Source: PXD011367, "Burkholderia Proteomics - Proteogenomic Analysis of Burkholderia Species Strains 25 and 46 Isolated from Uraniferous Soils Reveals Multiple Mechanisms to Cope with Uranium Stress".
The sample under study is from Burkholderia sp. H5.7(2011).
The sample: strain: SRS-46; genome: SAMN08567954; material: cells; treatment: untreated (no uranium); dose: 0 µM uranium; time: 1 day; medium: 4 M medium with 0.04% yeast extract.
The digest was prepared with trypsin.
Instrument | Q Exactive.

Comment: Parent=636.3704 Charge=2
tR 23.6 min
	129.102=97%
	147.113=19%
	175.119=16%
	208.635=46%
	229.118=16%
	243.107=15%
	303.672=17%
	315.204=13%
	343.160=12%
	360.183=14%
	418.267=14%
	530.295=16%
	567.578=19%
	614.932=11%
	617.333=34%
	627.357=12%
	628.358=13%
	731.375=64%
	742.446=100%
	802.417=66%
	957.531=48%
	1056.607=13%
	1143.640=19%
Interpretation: KSVSQPVQTGIK
Est. probability: 0.50
Runners-up: KSVSQPVQTGLK, 0.50
The I/L forms fit the peaks equally well.
Observed mass: 1270.726 Da
Annotation (best match):
- 742.446: y7
- 129.102: y1-H2O
- 957.531: y9
- 1143.640: y11
- 147.113: y1
- 530.295: b5
- 418.267: y4
- 1056.607: y10
- 315.204: b3